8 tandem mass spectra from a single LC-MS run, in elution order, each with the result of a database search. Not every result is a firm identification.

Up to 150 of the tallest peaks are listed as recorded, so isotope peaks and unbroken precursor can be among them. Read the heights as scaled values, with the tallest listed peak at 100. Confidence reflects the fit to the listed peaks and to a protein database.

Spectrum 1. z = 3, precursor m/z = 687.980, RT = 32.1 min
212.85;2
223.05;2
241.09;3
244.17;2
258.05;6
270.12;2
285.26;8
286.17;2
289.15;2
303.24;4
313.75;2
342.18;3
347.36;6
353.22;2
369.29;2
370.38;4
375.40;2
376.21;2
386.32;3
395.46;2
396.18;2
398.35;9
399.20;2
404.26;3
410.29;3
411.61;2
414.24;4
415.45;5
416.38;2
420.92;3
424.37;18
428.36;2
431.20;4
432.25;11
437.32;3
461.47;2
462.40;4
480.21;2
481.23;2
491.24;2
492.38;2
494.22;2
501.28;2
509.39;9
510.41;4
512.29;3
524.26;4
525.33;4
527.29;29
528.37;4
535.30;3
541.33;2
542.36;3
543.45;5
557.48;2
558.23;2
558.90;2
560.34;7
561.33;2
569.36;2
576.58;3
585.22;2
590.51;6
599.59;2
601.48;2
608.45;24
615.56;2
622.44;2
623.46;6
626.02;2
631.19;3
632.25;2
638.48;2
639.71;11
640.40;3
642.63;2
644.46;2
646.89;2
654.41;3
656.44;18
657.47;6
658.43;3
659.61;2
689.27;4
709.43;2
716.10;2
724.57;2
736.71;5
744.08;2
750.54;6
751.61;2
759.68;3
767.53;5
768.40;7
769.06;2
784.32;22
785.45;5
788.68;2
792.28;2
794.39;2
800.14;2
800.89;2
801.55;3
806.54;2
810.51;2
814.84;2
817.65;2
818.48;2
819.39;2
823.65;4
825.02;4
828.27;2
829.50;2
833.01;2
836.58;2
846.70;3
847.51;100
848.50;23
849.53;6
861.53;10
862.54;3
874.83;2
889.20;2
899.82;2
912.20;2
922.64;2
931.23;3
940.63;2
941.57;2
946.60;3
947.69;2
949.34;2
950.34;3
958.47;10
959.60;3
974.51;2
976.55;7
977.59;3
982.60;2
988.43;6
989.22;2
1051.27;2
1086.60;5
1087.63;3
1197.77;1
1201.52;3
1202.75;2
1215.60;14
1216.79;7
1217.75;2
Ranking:
- VGQLEEQC(+71.04)QEPC(+57.02)QDTVK: medium, 75%
Precursor neutral mass: 2060.918 Da
Interpreted peaks: b3 (285.26); y3 (347.36); b4 (398.35); b4 isotope (399.20); y7 2+ (424.37); y4 (462.40); b5-H2O (509.39); b5 (527.29); b5 isotope (528.37); y5 (590.51); b10 2+ (608.45); y10 2+ (639.71); b6 (656.44); b6 isotope (657.47); y6 (750.54); y6 isotope (751.61); y12 2+ (768.40); y7-H2O (829.50); y7 (847.51); y7 isotope (848.50); b8 or b16 2+ (958.47); y8 (976.55); y8 isotope (977.59); b9 (1086.60); b9 isotope (1087.63); b10 (1215.60); b10 isotope (1216.79)

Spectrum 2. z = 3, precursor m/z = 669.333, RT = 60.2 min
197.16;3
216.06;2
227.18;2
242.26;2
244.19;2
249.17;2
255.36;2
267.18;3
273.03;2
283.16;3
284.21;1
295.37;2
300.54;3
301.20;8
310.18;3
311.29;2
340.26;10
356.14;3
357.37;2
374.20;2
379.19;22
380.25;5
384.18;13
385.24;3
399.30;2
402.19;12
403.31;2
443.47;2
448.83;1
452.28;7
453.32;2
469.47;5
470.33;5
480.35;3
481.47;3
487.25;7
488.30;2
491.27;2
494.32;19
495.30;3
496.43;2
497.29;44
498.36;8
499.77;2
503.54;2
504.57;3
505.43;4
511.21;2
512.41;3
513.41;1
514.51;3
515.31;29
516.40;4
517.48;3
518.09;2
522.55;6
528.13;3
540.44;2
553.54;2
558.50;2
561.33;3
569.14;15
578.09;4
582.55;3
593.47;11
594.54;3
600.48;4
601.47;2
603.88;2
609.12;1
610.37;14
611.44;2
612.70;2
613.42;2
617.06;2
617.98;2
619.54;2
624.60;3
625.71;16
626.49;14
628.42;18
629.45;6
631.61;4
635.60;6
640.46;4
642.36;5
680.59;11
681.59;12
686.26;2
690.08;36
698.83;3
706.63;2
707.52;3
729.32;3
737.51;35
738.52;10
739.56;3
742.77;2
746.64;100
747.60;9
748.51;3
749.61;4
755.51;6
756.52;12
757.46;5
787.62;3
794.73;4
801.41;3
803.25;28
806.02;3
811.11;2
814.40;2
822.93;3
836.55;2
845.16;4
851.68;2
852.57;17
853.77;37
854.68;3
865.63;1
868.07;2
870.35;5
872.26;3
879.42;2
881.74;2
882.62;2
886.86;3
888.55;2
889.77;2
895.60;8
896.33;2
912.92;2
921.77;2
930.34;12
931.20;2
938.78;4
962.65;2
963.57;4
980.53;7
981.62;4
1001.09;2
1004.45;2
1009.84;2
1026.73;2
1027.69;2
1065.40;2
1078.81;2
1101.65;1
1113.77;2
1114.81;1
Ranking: unknown
Precursor neutral mass: 2004.977 Da

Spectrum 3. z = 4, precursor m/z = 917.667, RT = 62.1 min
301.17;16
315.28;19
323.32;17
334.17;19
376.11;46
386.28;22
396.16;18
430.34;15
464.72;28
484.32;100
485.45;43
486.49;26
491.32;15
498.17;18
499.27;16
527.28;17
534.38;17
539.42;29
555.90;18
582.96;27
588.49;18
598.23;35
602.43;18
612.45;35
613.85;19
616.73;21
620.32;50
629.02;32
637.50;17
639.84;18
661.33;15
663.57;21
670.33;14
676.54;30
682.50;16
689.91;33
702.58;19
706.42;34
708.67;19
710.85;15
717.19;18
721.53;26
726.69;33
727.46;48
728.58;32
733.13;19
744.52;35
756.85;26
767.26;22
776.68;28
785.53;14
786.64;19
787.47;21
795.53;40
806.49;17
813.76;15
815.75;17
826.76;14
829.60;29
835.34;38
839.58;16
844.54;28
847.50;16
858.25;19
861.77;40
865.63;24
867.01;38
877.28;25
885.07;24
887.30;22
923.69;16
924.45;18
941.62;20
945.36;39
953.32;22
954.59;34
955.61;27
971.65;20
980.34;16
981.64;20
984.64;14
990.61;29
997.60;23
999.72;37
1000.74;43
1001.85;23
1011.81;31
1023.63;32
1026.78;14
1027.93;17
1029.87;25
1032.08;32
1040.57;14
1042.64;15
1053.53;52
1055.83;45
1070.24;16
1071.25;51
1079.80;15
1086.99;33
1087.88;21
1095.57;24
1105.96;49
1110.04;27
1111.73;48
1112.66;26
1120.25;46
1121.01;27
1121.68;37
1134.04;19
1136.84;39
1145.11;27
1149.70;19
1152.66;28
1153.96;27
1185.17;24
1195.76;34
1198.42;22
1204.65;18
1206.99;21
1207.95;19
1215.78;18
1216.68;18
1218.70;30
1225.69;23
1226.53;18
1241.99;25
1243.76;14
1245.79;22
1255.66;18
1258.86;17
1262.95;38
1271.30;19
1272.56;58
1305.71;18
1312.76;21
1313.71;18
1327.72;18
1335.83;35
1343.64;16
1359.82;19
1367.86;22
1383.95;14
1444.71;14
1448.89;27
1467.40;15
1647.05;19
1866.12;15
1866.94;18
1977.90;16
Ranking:
- LRVDKNSWQEGDTYAC(+57.02)VVMHEALHNHYTQK plus a calcium ion in place of two protons (+37.947 Da), site not determined: fairly high, 90%
Precursor neutral mass: 3666.639 Da
Interpreted peaks: y3 (376.11); b4 (484.32); b4 isotope (485.45); y4 (539.42); b5 (612.45); b10 2+ (629.02); y5 (676.54); b6 (726.69); b7-H2O (795.53); b8-H2O or y24 3+ (981.64); b8 (999.72); b17 2+ (1011.81); y8 (1040.57); y17 2+ (1070.24); y9 (1111.73); y9 isotope (1112.66); b20 2+ (1195.76); y20 2+ (1206.99); y21 2+ (1271.30); b27 2+ (1647.05)

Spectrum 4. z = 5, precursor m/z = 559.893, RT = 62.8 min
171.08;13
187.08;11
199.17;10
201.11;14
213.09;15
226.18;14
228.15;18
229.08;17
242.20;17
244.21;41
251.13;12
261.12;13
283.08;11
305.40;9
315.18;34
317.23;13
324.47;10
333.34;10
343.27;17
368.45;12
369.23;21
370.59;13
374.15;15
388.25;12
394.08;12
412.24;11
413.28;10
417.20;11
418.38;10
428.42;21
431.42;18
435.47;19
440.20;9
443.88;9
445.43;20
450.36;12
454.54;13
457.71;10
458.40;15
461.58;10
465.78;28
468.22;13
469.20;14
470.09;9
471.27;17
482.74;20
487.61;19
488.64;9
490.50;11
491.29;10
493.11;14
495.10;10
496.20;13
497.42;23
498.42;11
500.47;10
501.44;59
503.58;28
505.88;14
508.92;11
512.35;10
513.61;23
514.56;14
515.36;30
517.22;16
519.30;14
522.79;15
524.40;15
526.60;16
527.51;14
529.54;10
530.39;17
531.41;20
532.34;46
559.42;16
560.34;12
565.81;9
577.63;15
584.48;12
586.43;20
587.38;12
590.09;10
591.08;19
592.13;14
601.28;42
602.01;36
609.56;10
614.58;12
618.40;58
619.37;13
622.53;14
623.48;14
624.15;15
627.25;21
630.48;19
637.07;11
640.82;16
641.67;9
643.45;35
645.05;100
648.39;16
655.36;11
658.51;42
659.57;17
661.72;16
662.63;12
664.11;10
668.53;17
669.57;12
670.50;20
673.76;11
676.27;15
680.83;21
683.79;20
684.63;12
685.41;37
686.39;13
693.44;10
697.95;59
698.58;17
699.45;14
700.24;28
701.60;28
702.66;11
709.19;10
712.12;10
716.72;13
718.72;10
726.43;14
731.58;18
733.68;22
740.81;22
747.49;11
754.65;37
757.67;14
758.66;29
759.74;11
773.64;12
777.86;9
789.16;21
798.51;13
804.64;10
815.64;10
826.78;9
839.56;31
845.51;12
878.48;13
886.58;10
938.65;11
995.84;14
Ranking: not identified
Precursor neutral mass: 2794.429 Da

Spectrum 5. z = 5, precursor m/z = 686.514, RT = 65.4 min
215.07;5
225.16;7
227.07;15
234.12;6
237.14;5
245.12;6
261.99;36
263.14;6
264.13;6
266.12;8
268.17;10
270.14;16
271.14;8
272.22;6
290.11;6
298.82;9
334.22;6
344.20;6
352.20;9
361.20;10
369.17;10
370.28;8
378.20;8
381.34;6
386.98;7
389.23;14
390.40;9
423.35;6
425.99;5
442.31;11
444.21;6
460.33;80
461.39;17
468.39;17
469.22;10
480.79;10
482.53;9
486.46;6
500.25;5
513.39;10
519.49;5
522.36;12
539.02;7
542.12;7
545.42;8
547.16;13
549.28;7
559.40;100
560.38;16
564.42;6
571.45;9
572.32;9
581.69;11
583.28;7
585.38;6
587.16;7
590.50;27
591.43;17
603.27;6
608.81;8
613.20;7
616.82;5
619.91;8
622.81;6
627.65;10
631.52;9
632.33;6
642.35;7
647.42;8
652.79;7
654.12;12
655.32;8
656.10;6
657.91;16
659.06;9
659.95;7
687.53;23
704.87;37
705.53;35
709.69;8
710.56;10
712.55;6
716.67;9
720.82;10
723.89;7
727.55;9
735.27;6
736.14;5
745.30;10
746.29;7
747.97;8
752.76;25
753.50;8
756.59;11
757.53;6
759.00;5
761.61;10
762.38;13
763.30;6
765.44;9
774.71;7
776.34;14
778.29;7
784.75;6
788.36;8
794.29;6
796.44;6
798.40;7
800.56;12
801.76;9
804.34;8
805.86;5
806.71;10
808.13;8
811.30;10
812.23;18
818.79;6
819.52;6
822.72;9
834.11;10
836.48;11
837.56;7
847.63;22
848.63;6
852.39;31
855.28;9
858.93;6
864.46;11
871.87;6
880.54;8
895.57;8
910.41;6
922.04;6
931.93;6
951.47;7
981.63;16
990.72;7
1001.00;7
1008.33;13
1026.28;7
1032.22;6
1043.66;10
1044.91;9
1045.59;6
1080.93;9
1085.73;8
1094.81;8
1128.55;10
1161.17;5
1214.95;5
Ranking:
- TC(+57.02)VADESHAGC(+57.02)DKSLHTLFGDELC(+57.02)KVATLR, carrying a potassium ion in place of a proton (+37.956 Da) at an undetermined site: fairly high, 90%
Precursor neutral mass: 3427.534 Da
Interpreted peaks: a2 (234.12); b2 (261.99); y2-H2O (270.14); b3 (361.20); y3 (389.23); y4-H2O (442.31); y4 (460.33); y4 isotope (461.39); b5 (547.16); y5 (559.40); y5 isotope (560.38); y11 2+ (631.52); y12 2+ (704.87); y13 2+ (761.61); y7 (847.63); y7 isotope (848.63); y18 2+ (1044.91)

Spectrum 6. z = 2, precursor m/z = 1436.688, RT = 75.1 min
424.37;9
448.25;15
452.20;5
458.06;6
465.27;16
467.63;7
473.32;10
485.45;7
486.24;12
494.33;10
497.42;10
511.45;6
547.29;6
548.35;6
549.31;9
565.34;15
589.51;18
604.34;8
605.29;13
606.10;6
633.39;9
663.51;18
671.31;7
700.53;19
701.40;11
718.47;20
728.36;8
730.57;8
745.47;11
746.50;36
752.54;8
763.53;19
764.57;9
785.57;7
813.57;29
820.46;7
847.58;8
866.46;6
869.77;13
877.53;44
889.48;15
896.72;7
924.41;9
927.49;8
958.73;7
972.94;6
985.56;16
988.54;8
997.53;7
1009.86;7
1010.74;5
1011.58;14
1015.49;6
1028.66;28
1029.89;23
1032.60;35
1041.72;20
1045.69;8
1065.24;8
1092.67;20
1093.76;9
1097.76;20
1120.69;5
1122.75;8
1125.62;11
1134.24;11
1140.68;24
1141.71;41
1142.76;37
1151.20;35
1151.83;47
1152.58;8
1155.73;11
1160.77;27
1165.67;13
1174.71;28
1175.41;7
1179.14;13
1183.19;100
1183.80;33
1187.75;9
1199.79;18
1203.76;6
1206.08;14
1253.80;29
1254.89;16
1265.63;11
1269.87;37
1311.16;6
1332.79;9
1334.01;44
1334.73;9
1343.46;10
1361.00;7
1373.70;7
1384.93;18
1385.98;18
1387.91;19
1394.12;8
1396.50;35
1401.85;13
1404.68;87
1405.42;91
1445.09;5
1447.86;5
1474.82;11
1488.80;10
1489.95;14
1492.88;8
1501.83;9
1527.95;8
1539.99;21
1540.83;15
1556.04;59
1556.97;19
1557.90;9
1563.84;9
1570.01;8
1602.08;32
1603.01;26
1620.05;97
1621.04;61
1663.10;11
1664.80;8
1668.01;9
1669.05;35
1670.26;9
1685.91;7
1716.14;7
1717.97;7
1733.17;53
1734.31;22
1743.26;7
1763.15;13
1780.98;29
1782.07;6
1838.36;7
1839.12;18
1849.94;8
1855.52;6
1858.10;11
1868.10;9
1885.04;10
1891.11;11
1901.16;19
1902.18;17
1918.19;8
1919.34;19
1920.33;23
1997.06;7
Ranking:
- YC(+57.02)GIPGE(+14.02)YWLGNDKISQLTNM(+15.99)GPTK: low, 60%
Precursor neutral mass: 2871.361 Da
Interpreted peaks: b4 (494.33); y5 (549.31); y6 (663.51); a7 (763.53); y8 (877.53); y9-NH3 (988.54); y18 2+ (1041.72); y10 (1092.67); y10 isotope (1093.76); b9-H2O (1122.75); b9 (1140.68); y20 2+ (1141.71); y11-H2O (1187.75); b10 (1253.80); b10 isotope (1254.89); y12 (1334.01); b13 (1539.99); b13 isotope (1540.83); y15 (1620.05); y15 isotope (1621.04); b14 (1668.01); y16-NH3 (1716.14); y16 (1733.17); y16 isotope (1734.31); b15-H2O (1763.15); b15 (1780.98); b15 isotope (1782.07); b16 (1868.10); y17-H2O (1901.16); y17-H2O isotope (1902.18); y17 (1919.34); y17 isotope (1920.33)

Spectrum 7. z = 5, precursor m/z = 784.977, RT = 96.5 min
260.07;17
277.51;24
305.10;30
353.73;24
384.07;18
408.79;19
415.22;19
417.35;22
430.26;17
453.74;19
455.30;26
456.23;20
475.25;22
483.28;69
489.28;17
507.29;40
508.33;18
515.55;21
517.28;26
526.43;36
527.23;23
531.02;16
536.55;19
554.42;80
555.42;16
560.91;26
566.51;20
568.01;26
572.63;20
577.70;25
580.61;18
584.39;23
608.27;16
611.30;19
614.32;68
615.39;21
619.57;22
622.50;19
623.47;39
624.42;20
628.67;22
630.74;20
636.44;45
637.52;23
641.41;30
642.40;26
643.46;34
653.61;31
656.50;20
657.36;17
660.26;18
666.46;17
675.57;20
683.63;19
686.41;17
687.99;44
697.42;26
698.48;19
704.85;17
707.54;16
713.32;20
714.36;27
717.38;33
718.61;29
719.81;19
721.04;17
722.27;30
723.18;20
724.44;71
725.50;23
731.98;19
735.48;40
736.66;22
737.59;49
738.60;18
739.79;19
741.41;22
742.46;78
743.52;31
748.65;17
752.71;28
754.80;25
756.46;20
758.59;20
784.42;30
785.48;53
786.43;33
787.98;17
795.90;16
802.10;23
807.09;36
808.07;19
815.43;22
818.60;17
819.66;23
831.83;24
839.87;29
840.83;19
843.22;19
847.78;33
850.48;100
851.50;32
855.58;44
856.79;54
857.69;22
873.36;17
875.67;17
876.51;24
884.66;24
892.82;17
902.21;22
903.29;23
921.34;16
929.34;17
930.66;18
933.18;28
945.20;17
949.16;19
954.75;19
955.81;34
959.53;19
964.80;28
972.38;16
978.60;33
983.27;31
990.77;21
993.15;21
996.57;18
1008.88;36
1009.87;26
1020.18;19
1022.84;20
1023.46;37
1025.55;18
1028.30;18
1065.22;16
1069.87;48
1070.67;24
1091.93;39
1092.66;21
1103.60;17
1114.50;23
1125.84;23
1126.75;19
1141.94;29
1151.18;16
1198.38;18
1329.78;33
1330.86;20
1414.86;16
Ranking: no confident match
Precursor neutral mass: 3919.849 Da

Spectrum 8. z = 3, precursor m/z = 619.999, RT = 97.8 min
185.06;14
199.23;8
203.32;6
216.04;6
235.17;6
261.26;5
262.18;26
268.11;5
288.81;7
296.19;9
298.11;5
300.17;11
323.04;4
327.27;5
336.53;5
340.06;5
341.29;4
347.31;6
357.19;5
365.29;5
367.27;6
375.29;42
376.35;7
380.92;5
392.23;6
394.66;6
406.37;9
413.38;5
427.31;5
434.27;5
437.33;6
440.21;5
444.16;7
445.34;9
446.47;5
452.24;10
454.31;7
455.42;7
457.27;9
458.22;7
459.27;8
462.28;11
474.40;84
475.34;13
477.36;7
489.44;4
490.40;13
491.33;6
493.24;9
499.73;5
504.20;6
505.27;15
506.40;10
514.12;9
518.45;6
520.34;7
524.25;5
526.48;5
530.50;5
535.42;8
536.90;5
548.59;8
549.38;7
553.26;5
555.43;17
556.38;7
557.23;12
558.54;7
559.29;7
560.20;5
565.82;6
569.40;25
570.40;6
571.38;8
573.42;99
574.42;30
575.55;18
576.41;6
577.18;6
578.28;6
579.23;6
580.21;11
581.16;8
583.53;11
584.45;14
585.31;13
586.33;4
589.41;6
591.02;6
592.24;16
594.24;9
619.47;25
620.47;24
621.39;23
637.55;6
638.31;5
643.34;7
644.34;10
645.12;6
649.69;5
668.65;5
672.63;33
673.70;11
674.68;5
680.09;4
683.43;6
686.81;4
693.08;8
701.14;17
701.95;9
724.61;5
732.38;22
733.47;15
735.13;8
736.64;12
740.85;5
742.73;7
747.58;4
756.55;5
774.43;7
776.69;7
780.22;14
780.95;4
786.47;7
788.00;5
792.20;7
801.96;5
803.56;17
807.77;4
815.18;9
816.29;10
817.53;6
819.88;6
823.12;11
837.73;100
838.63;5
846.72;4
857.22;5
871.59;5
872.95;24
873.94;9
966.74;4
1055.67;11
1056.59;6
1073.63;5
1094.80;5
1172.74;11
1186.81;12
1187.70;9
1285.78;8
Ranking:
- LADSAIDLYAMVVVLSR with a sodium ion in place of a proton (+21.982 Da) (unlocalised): fairly high, 90%
Precursor neutral mass: 1856.975 Da
Interpreted peaks: y2 (262.18); b3 (300.17); y3 (375.29); y3 isotope (376.35); b5-H2O (440.21); y4 (474.40); y4 isotope (475.34); y5-H2O (555.43); b6 (571.38); y5 (573.42); y5 isotope (574.42); y11 2+ (644.34); y6 (672.63); y6 isotope (673.70); y12 2+ (701.14); y13 2+ (736.64); y14 2+ (780.22); y7 (803.56); y15 2+ (837.73); y16 2+ (872.95); b10 (1055.67); b10 isotope (1056.59); b12 (1285.78)

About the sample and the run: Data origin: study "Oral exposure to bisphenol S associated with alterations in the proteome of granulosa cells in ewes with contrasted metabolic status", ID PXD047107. organism=Ovis aries. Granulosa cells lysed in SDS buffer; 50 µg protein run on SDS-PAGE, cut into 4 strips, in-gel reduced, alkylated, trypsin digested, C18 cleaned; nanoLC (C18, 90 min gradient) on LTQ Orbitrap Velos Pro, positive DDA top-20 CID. Conditions of this sample: strain: Ile-de-France; material: granulosa cells from preovulatory follicles; fraction: gel band 2. Digestion: trypsin. Note that the instrument was LTQ Orbitrap Velos. Fragment tolerance: 0.5 m/z.